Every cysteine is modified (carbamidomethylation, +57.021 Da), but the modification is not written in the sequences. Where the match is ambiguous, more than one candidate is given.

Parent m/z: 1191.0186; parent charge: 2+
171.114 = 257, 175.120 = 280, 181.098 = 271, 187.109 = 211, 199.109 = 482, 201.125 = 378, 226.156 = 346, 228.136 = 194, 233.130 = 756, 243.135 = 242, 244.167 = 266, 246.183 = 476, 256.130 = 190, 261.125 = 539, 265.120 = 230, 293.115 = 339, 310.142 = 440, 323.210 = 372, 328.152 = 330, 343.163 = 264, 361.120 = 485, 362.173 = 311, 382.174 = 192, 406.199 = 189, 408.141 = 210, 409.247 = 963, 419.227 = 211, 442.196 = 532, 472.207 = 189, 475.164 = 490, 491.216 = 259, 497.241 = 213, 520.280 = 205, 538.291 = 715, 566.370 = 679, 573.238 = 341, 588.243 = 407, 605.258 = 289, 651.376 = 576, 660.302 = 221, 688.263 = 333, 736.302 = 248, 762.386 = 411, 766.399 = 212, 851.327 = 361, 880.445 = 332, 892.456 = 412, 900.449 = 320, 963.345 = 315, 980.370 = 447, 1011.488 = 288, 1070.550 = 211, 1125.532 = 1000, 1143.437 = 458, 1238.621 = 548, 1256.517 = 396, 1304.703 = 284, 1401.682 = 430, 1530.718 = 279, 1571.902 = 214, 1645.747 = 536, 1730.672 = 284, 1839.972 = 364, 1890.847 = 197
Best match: YPTENMDEYINMNDIEYVK
Chance of being right: 98%
Other contenders: none close
Calculated monoisotopic mass: 2380.0239 Da
Precursor mass error: -0.5 ppm
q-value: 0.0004
Stretches of unproven order: Y1-P2, V18-K19
Identified fragments:
- y9, 1125.532
- y3, 409.247
- a2, 233.130
- y4, 538.291
- y5, 651.376
- y10, 1238.621
- b2, 261.125
- y13, 1645.747
- PTEN internal, 442.196
- NMND internal, 475.164
- NMD internal, 361.120
- PT internal, 199.109
- y2, 246.183
- b9, 1143.437
- b8, 980.370
- PTE-H2O internal, 310.142
- y11, 1401.682
- b10, 1256.517
- b7, 851.327
- PTENM internal, 573.238
- EY internal, 293.115
- PTENMD internal, 688.263
- y7, 880.445
- PTE internal, 328.152
- b8-NH3, 963.345
- b3, 362.173
- b5, 605.258
- y8, 1011.488
- b14, 1730.672
- y12, 1530.718
- PT-H2O internal, 181.098
- NDI internal, 343.163
- b4, 491.216
- PT-CO internal, 171.114
- b6, 736.302
- IE internal, 243.135
- EY-CO internal, 265.120
- y6, 766.399
- DEY internal, 408.141
- y4-H2O, 520.280
- y15, 1890.847
- IN internal, 228.136
- EYI internal, 406.199
- NDIE internal, 472.207

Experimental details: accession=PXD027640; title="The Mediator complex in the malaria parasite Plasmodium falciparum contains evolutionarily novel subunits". Sample source (organism): Plasmodium falciparum 3D7. Recorded for this sample: strain: 3D7; genotype: PfMed31 HA-tagged; treatment: bait: PfMed31-HA. The proteins had been digested by trypsin. The measurements were made on Q Exactive.